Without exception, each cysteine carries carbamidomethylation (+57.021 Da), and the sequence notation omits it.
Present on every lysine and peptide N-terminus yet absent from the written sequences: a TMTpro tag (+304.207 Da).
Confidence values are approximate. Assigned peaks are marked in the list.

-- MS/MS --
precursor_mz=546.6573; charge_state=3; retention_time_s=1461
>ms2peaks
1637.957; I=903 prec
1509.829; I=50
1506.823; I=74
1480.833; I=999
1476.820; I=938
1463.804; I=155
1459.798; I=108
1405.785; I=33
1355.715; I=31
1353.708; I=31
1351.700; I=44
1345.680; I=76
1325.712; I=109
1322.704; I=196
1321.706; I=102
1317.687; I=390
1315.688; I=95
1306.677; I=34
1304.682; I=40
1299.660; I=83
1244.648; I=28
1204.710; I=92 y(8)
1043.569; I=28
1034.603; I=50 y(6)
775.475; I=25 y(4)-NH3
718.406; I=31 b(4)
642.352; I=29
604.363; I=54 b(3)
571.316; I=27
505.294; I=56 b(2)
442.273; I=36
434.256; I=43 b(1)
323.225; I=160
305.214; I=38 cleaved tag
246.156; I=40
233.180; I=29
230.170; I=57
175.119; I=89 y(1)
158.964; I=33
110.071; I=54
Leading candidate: EAVNQANKR
Match probability: 90%
Modifications: only the fixed ones
Molecular formula: C57[13C]14H122N18[15N]4O21
Theoretical neutral mass: 1636.9506 Da
Explained intensity: 25%
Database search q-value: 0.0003

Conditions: Organism(s): Rattus norvegicus. Enzymatic digestion was performed using trypsin. Instrument used: Q Exactive HF.